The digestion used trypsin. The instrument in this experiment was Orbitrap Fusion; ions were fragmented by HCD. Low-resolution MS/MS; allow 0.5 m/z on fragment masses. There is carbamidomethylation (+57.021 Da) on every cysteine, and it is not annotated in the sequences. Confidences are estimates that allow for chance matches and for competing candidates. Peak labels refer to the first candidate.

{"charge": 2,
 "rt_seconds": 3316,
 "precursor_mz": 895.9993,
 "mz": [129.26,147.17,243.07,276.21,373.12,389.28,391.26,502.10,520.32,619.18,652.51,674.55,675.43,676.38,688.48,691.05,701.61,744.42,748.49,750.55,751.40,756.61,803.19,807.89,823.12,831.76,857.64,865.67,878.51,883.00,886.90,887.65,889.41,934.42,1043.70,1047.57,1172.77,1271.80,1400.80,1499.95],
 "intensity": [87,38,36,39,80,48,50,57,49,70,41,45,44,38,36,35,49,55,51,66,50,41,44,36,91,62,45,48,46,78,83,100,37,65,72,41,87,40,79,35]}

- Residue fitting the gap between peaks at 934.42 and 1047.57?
  The residue matching the gap of 113.15 is leucine or isoleucine (L/I), residue mass 113.08.

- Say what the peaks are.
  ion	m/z
y1 +K	147.17
y2 +E	276.21
y3 +L	389.28
y6 +KQV	744.42
y7 +L	857.64
y9 +AD	1043.70
y10 +E	1172.77
y11 +V	1271.80
y12 +E	1400.80
y13 +V	1499.95
y13 2+	750.55
b3 +KYV	391.26
b4 +E	520.32
b5 +V	619.18
b6 +E	748.49
b8 +AD	934.42
b9 +L	1047.57
b11 2+ +KQ	652.51
b14 2+ or y14-H2O 2+	823.12
precursor-H2O 2+	886.90

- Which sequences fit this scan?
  {"KYVEVEADLKQVLEK": "99%"}